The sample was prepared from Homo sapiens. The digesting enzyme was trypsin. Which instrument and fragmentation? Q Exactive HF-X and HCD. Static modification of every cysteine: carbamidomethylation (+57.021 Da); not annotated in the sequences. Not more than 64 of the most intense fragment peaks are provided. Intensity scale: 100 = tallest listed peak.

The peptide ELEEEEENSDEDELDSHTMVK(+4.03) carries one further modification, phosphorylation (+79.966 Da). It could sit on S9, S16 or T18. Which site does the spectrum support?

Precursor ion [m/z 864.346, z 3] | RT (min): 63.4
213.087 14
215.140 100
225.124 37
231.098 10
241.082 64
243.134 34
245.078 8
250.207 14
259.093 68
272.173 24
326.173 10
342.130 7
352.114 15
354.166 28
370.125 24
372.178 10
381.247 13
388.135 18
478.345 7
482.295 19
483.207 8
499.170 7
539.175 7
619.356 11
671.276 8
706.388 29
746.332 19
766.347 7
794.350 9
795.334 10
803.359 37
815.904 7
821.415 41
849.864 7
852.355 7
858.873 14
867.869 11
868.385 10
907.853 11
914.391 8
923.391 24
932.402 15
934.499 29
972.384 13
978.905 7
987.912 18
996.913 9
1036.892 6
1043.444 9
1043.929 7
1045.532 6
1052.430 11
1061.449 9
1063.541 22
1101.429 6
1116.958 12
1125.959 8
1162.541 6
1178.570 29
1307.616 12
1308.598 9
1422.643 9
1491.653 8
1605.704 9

Localized to S9: ELEEEEENS(+79.97)DEDELDSHTMVK(+4.03). A fit to y(6) at 706.388, y(7) at 821.415 and y(10) at 1178.570 is obtained with S9 and not with S16. With the modification on S9 there is a fit to y(6) at 706.388, y(7) at 821.415 and y(10) at 1178.570; with it on T18 there is not.

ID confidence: near certain
Marked peaks:
215.14: a(2)
225.12: b(2)-H2O
231.10: int EE-CO
241.08: int EE-H2O
243.13: b(2)
245.08: int DE
250.21: y(2)
259.09: int EE
354.17: b(3)-H2O
370.13: int EEE-H2O
372.18: b(3)
381.25: y(3)
388.14: int EEE
482.30: y(4)
483.21: b(4)-H2O
619.36: y(5)
706.39: y(6)
746.33: y(13)-H3PO4^2
803.36: y(14)-H3PO4^2
821.42: y(7)
867.87: y(15)-H3PO4^2
907.85: y(15)-H2O^2
932.40: y(16)-H3PO4^2
934.50: y(8)
972.38: y(16)-H2O^2
996.91: y(17)-H3PO4^2
1045.53: y(9)-H2O
1061.45: y(18)-H3PO4^2
1063.54: y(9)
1101.43: y(18)-H2O^2
1125.96: y(19)-H3PO4^2
1178.57: y(10)
1307.62: y(11)
1422.64: y(12)
1491.65: y(13)-H3PO4
1605.70: y(14)-H3PO4